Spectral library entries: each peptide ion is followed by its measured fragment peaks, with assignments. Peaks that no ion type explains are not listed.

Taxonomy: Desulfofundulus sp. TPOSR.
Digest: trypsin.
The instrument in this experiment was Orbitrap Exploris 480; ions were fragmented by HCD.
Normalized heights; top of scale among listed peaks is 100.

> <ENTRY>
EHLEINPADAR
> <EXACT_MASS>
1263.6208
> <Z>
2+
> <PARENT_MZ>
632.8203
(110.0718,12) [imm. H];(175.1197,10) [y_1];(239.1144,8) [a_2];(246.1570,62) [y_2];(249.0995,58) [b_2-18];(251.1521,5) [int HL];(267.1098,88) [b_2];(362.1846,22) [b_3-18];(380.1940,37) [b_3];(491.2263,26) [b_4-18];
(509.2362,21) [b_4];(512.2536,5) [y_5-17];(529.2751,33) [y_5];(568.2983,25) [y_10^2];(604.3098,8) [b_5-18];(622.3269,10) [b_5];(623.8149,24) [p-18^2];(626.2982,6) [y_6-17];(643.3179,51) [y_6];(718.3572,10) [b_6-18];
(736.3710,7) [b_6];(756.4030,49) [y_7];(867.4405,4) [y_8-18];(885.4461,88) [y_8];(998.5306,100) [y_9]
END
P(correct): 99%